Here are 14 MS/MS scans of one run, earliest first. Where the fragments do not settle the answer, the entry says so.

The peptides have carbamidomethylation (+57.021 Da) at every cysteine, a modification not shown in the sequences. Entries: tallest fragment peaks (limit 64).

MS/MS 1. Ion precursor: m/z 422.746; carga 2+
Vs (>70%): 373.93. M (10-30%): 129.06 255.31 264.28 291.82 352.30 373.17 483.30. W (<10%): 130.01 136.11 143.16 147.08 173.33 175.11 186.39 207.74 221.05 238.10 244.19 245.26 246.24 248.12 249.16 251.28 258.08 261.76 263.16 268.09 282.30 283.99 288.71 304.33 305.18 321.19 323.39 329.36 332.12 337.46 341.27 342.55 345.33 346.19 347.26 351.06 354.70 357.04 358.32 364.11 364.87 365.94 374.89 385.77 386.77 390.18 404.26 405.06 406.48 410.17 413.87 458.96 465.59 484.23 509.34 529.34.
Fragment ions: no ion series assigned
Match: unidentified
Observed mass: 843.477 Da

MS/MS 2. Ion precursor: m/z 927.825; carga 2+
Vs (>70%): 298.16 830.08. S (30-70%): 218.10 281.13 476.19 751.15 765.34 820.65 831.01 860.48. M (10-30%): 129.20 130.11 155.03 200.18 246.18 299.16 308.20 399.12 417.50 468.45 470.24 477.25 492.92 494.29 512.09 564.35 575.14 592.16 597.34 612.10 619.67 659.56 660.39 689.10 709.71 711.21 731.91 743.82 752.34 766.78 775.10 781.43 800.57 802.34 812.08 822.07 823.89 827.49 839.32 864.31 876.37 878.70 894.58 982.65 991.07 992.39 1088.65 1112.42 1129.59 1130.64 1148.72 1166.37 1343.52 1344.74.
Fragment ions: 200.18 y2-18, 218.10 y2, 298.16 b2, 399.12 b3, 476.19 y5, 512.09 b4, 876.37 y9-98, 878.70 precursor-98^2+, 1166.37 b10-98
Match: HCTIS[Phospho]SDTDS[Phospho]DSGNAK
Certainty: 35%
Other possibilities: HCTISS[Phospho]DTDS[Phospho]DSGNAK, 25%; HCTIS[Phospho]S[Phospho]DTDSDSGNAK, 10%; HCT[Phospho]ISSDTDS[Phospho]DSGNAK, 10%
The fragments leave the site open.
Observed mass: 1853.635 Da

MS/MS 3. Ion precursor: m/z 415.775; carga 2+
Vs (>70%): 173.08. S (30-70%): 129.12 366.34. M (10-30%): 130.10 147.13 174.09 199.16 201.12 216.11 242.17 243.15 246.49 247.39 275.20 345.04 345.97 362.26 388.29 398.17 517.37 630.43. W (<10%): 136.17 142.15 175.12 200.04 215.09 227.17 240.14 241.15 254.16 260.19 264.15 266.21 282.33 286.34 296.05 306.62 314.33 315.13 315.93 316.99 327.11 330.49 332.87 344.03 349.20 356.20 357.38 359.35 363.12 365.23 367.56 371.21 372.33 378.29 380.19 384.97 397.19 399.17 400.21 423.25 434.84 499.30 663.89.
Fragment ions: 129.12 y1-18, 147.13 y1, 173.08 a2, 201.12 b2, 275.20 y2, 314.33 b3, 388.29 y3, 499.30 y4-18, 517.37 y4, 630.43 y5
Match: SLLELKK
Certainty: 85%
Other possibilities: SLIKELK, 5%
Different peptides fit this precursor.
Formula: C38H71N9O11 | Intensity explained: 35% | Observed mass: 829.535 Da

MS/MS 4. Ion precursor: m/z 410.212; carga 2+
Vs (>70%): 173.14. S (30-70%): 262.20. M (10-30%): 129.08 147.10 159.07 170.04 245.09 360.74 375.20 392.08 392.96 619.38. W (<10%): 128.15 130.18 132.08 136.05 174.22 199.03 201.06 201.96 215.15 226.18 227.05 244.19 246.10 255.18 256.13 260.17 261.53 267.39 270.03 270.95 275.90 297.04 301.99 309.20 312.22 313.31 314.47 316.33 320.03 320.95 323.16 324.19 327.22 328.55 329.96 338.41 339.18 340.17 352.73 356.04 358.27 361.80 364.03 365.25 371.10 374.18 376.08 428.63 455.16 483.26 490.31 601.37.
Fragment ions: 129.08 y1-18, 147.10 y1, 173.14 a2, 201.06 b2, 244.19 y2-18, 245.09 y2-17, 262.20 y2, 312.22 b3-18, 375.20 y3, 376.08 y3 M+1, 490.31 y4, 619.38 y5
Match: SLEDLDK
Certainty: 60%
Other possibilities: SIEDIDK, 15%
Leucine and isoleucine cannot be told apart here.
Observed mass: 818.409 Da

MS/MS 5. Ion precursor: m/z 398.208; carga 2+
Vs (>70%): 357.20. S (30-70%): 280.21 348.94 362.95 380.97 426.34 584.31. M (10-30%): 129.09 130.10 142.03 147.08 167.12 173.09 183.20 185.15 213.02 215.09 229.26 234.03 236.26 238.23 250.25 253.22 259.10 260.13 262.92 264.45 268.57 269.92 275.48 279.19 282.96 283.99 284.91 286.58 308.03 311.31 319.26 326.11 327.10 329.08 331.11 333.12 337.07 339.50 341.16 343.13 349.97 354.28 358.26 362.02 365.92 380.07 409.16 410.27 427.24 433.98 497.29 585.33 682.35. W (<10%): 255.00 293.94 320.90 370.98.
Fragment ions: no ion series assigned
Match: no reliable match
Observed mass: 794.401 Da

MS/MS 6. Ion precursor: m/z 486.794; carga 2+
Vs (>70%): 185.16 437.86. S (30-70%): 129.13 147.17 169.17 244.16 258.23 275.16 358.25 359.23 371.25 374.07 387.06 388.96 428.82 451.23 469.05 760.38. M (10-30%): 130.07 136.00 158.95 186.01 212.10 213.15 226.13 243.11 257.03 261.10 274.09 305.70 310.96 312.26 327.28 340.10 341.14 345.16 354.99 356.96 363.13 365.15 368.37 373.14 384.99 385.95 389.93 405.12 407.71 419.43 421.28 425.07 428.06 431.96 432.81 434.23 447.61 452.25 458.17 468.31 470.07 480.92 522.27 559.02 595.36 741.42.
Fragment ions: no ion series assigned
Match: no peptide assigned
Observed mass: 971.573 Da

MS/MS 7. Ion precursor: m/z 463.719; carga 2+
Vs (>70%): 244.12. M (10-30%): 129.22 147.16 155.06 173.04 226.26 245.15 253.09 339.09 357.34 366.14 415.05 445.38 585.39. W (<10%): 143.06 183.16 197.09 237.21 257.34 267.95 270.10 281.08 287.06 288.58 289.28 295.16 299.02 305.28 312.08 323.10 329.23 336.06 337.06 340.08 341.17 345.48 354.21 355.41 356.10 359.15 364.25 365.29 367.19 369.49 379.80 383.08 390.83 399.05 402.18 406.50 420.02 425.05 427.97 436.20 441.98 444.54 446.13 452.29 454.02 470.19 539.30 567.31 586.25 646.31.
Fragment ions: 147.16 y1, 183.16 b2-98, 244.12 y2, 253.09 a2, 270.10 b3-98, 281.08 b2, 359.15 y3, 470.19 b5-98, 585.39 b6-98, 586.25 b6-98 M+1, 646.31 y6
Match: S[Phospho]ISSLDPK
Certainty: 85%
Formula: C36H64N9O17P | Intensity explained: 31% | Observed mass: 925.423 Da

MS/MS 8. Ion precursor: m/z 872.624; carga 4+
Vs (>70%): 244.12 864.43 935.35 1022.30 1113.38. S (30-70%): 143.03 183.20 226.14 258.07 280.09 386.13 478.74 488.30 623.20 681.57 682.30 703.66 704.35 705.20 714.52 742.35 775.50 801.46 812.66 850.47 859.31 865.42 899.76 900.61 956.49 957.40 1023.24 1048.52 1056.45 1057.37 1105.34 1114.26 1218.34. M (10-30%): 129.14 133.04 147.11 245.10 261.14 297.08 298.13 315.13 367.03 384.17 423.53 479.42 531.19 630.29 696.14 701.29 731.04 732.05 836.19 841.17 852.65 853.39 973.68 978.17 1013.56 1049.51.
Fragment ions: 129.14 y1-18, 143.03 b2, 147.11 y1, 258.07 b3, 261.14 y2, 386.13 b4, 488.30 y4, 701.29 b7, 859.31 y7, 956.49 y8, 973.68 y17^2+, 1022.30 y18^2+, 1105.34 y19^2+, 1218.34 y21^2+ or y22-98^2+
Match: AADQADESS[Phospho]PLLS[Phospho]PSNSNHPSEHPQQDLNNK
Certainty: 40%
Other possibilities: AADQADESS[Phospho]PLLSPSNS[Phospho]NHPSEHPQQDLNNK, 20%; AADQADESS[Phospho]PLLSPS[Phospho]NSNHPSEHPQQDLNNK, 15%; AADQADES[Phospho]SPLLS[Phospho]PSNSNHPSEHPQQDLNNK, 10%
The fragments leave the site open.
Observed mass: 3486.467 Da

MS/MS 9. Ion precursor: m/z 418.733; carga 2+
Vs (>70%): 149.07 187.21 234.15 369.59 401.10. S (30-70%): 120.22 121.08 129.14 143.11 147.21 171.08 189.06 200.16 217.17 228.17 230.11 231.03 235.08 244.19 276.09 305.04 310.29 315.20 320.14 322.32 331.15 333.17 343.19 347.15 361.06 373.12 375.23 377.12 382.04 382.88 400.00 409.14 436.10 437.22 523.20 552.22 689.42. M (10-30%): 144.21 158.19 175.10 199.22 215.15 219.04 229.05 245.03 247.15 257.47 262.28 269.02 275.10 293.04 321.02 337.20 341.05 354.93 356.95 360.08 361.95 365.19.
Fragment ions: 147.21 y1, 234.15 y2, 347.15 y3, 360.08 b3-17, 377.12 b3, 689.42 y6
Match: FDNLLSK
Certainty: 65%
Observed mass: 835.451 Da

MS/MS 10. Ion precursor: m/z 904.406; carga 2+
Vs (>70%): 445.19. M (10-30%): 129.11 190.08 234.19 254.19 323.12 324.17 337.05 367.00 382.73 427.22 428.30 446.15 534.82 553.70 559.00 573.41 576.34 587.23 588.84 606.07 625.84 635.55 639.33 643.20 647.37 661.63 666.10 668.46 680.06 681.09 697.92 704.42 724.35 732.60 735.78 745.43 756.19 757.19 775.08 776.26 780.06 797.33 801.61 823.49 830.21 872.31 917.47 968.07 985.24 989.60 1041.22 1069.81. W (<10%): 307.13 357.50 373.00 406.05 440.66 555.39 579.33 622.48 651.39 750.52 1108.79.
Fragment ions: 129.11 y1-18, 234.19 y2, 427.22 y4-18, 445.19 y4, 446.15 y4 M+1, 573.41 y5, 668.46 y6-18, 872.31 y8
Match: ANS[Phospho]S[Phospho]TTTLDAIKPNSK
Certainty: 20%
Other possibilities: ANSS[Phospho]T[Phospho]TTLDAIKPNSK, 15%; ANSS[Phospho]TTT[Phospho]LDAIKPNSK, 10%; ANS[Phospho]STTT[Phospho]LDAIKPNSK, 10%
The fragments leave the site open.
Observed mass: 1806.797 Da

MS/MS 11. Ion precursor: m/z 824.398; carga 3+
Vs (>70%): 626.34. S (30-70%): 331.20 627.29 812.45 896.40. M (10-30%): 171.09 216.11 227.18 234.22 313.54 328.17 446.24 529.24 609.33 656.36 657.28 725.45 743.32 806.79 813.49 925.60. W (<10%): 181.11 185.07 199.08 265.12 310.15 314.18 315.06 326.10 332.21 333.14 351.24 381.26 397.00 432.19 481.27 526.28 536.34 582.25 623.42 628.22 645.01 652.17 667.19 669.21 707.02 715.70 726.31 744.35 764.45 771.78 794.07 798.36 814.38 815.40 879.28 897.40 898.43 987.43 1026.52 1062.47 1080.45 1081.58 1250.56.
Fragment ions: 199.08 b2-17, 216.11 b2, 265.12 y5^2+, 432.19 y4, 529.24 y5, 536.34 b5-17, 582.25 b11-18^2+, 609.33 y6-17, 626.34 y6, 627.29 y6 M+1, 667.19 b6, 725.45 y7, 726.31 y7 M+1, 812.45 y8, 813.49 y8 M+1, 879.28 b8-17, 896.40 b8, 897.40 b8 M+1, 925.60 y9, 1026.52 y10, 1062.47 b10-18, 1080.45 b10, 1250.56 b12-98
Match: TNVTHNNDPSTS[Phospho]PTISVPPGVTR
Certainty: 45%
Other possibilities: TNVTHNNDPST[Phospho]SPTISVPPGVTR, 30%; TNVTHNNDPS[Phospho]TSPTISVPPGVTR, 20%
The fragments leave the site open.
Observed mass: 2470.172 Da

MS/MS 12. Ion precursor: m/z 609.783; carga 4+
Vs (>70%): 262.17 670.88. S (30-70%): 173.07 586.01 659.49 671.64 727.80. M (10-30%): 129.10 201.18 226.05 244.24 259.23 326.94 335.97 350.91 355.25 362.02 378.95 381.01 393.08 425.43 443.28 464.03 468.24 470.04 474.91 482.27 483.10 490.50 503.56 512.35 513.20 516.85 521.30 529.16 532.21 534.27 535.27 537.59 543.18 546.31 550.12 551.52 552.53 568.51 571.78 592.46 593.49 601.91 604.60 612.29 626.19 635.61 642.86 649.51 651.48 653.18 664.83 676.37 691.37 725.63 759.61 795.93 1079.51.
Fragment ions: 244.24 y2-18, 262.17 y2, 335.97 b3 or y5^2+, 393.08 b4, 551.52 y14^3+, 670.88 y11^2+, 727.80 y12^2+
Match: STM[Oxidation]GPQS[Phospho]PTLGILEEERHDSR
Certainty: 75%
Other possibilities: S[Phospho]TM[Oxidation]GPQSPTLGILEEERHDSR, 5%
The fragments leave the site open.
Observed mass: 2435.103 Da

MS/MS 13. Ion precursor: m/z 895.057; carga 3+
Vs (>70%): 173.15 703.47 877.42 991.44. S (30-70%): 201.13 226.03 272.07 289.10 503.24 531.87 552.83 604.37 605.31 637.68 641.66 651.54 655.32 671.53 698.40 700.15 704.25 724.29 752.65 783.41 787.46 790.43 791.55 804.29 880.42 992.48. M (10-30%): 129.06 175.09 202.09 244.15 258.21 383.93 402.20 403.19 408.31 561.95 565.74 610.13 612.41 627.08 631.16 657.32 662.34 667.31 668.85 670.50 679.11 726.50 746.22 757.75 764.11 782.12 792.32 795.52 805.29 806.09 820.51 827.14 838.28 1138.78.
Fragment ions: 173.15 a2, 175.09 y1, 201.13 b2, 244.15 a3, 272.07 b3, 289.10 y2, 402.20 y3, 503.24 y4, 604.37 y5, 655.32 b7-98, 668.85 y12^2+, 703.47 y6 or y13-98^2+, 724.29 b15-98^2+, 752.65 y13^2+, 790.43 y7, 791.55 y7 M+1, 877.42 y8, 991.44 y9, 992.48 y9 M+1
Match: TVAADQS[Phospho]ATAPSS[Phospho]PTM[Oxidation]NSSVTTINR
Certainty: 30%
Other possibilities: TVAADQS[Phospho]AT[Phospho]APSSPTM[Oxidation]NSSVTTINR, 15%; TVAADQSATAPS[Phospho]S[Phospho]PTM[Oxidation]NSSVTTINR, 15%; TVAADQSAT[Phospho]APSS[Phospho]PTM[Oxidation]NSSVTTINR, 15%
The fragments leave the site open.
Observed mass: 2682.149 Da

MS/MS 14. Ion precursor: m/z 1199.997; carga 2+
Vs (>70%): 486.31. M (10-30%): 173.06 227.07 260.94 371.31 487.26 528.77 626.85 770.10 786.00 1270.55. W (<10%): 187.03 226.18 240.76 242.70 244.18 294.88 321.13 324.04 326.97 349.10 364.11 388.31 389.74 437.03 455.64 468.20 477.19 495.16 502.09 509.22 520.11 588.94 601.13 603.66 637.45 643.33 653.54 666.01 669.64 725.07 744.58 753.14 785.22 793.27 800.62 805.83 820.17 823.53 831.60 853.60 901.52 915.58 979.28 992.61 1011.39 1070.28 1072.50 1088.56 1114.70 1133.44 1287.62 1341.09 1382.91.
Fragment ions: 173.06 b2, 371.31 y3-18, 468.20 y4-18, 486.31 y4, 487.26 y4 M+1, 753.14 b7-18, 805.83 y13-18^2+, 901.52 b9-98, 1011.39 y8, 1270.55 y10-17, 1287.62 y10
Match: TASS[Phospho]NDDDLIFECYSDPELK
Certainty: 40%
Other possibilities: TAS[Phospho]SNDDDLIFECYSDPELK, 40%; TASSNDDDLIFECYS[Phospho]DPELK, 10%
The fragments leave the site open.
Observed mass: 2397.979 Da

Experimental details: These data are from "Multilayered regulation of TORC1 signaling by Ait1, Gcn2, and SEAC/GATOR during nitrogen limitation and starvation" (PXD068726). Source species: Saccharomyces cerevisiae. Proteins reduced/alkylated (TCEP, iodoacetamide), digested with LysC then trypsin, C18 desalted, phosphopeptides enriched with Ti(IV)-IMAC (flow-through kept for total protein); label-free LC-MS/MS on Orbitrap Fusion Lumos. Proteolysis: trypsin. Instrument | Orbitrap Fusion Lumos. Fragment tolerance: 0.5 m/z.